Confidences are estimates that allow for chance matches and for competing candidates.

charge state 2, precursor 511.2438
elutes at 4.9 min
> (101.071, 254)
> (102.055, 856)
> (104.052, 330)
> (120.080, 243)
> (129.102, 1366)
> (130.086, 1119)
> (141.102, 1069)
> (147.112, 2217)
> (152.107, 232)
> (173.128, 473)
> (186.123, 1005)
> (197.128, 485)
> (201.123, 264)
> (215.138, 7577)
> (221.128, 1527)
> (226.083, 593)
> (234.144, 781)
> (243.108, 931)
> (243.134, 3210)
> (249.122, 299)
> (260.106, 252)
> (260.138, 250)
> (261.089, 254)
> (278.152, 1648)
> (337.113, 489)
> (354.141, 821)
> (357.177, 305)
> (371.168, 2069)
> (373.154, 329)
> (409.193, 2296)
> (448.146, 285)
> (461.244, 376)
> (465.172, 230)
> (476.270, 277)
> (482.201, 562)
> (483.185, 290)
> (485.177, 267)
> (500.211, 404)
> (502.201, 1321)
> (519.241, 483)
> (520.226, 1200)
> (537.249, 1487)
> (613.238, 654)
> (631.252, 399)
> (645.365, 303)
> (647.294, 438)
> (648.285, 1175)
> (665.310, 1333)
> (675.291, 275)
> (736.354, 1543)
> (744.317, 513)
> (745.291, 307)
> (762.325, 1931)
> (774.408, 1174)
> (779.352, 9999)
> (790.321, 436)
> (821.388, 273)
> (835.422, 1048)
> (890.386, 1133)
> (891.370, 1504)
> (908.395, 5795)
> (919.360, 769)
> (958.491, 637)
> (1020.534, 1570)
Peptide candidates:
* LENQQMMK - very strong
Modifications: none; Elemental formula: C41H72N12O14S2; Calculated monoisotopic mass: 1020.4732 Da; Neutral mass: 1020.473 Da; Residues whose order the peaks leave open: none
Fragment assignments:
> (101.071, 254) immonium Q
> (102.055, 856) immonium E
> (104.052, 330) immonium M
> (120.080, 243) ?
> (129.102, 1366) y1-H2O
> (130.086, 1119) y1-NH3
> (141.102, 1069) ?
> (147.112, 2217) y1
> (152.107, 232) ?
> (173.128, 473) ?
> (186.123, 1005) ?
> (197.128, 485) ?
> (201.123, 264) ?
> (215.138, 7577) a2
> (221.128, 1527) ?
> (226.083, 593) ?
> (234.144, 781) ?
> (243.108, 931) internal NQ
> (243.134, 3210) b2
> (249.122, 299) ?
> (260.106, 252) internal QM
> (260.138, 250) ?
> (261.089, 254) ?
> (278.152, 1648) y2
> (337.113, 489) ?
> (354.141, 821) ?
> (357.177, 305) b3
> (371.168, 2069) internal NQQ
> (373.154, 329) ?
> (409.193, 2296) y3
> (448.146, 285) ?
> (461.244, 376) ?
> (465.172, 230) ?
> (476.270, 277) ?
> (482.201, 562) ?
> (483.185, 290) ?
> (485.177, 267) ?
> (500.211, 404) internal ENQQ
> (502.201, 1321) ?
> (519.241, 483) y4-H2O
> (520.226, 1200) y4-NH3
> (537.249, 1487) y4
> (613.238, 654) ?
> (631.252, 399) ?
> (645.365, 303) ?
> (647.294, 438) ?
> (648.285, 1175) y5-NH3
> (665.310, 1333) y5
> (675.291, 275) ?
> (736.354, 1543) ?
> (744.317, 513) ?
> (745.291, 307) ?
> (762.325, 1931) y6-NH3
> (774.408, 1174) ?
> (779.352, 9999) y6
> (790.321, 436) ?
> (821.388, 273) ?
> (835.422, 1048) ?
> (890.386, 1133) y7-H2O
> (891.370, 1504) y7-NH3
> (908.395, 5795) y7
> (919.360, 769) ?
> (958.491, 637) ?
> (1020.534, 1570) ?

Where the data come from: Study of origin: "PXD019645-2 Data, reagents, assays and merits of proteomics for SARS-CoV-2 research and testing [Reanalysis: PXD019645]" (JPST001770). The digest was prepared with trypsin. Instrument for these spectra: Orbitrap Fusion Lumos.